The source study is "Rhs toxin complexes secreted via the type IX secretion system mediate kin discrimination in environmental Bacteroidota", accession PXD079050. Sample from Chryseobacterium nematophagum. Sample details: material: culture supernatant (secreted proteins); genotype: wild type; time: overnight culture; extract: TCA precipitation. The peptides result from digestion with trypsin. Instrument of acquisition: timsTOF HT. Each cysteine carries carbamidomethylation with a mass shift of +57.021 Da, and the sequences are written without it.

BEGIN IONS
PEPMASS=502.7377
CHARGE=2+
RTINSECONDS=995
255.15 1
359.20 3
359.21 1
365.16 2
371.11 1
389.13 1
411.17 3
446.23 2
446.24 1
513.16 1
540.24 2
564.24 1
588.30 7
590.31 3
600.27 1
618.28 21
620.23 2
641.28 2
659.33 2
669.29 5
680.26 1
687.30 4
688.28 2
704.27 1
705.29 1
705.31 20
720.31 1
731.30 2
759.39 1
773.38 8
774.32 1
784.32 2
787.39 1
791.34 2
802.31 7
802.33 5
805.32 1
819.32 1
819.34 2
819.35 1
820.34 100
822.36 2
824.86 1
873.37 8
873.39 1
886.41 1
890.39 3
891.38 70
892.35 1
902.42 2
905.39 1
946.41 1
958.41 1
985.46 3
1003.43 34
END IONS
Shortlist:
* IAN[Deamidated]SDGSSPR (0.99)
Chemical formula: C39H65N13O18
Calculated monoisotopic mass: 1003.4571 Da
Precursor mass error: +3.8 ppm
Cleavages seen: 6 of 9
Neutral mass: 1003.461 Da
Order not fixed by the main ion series: D5-G6, S8-R10
What each peak is: y(3) (359.20) | y(4) (446.23) | y(6) (618.28) | y(7) (705.31) | y(8) (820.34) | y(9) (891.38) | y(2)-17 (255.15) | y(6)-18 (600.27) | y(7)-18 (687.30) | y(7)-17 (688.28) | y(8)-18 (802.33) | y(9)-18 (873.37) | int(AN[Deamidated]SD) (389.13)